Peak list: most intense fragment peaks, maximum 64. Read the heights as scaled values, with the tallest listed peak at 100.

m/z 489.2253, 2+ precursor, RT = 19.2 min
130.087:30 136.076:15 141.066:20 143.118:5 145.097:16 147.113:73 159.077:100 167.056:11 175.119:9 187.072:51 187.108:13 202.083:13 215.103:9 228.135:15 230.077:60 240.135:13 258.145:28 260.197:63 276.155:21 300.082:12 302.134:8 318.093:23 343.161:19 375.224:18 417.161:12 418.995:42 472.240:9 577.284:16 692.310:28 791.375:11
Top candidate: DAVDSDVEK (0.99)
Modifications: none
Elemental formula: C39H64N10O19
Explained intensity: 61%
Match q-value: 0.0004
Taxon: Equus caballus
Observed mass: 976.436 Da
Order not shown by the fragments: D1-A2, S5-D6
Peak assignments: y1-NH3 = 130.087, y1 = 147.113, a2 = 159.077, b2 = 187.072, internal VD-CO = 187.108, internal VD = 215.103, a3 = 258.145, y2 = 276.155, internal DSD-H2O = 300.082, internal VDS = 302.134, internal DSD = 318.093, y3 = 375.224, internal VDSD = 417.161, y4-H2O = 472.240, y5 = 577.284, y6 = 692.310, y7 = 791.375

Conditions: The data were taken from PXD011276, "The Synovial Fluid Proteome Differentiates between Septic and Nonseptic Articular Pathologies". Organism(s): Equus caballus. Experimental condition: material: synovial fluid; health: osteochondrosis; extract: ProteoMiner low-abundance protein enrichment, on-bead tryptic digest. Protein cleavage by trypsin. Measurements were performed with Q Exactive as the instrument.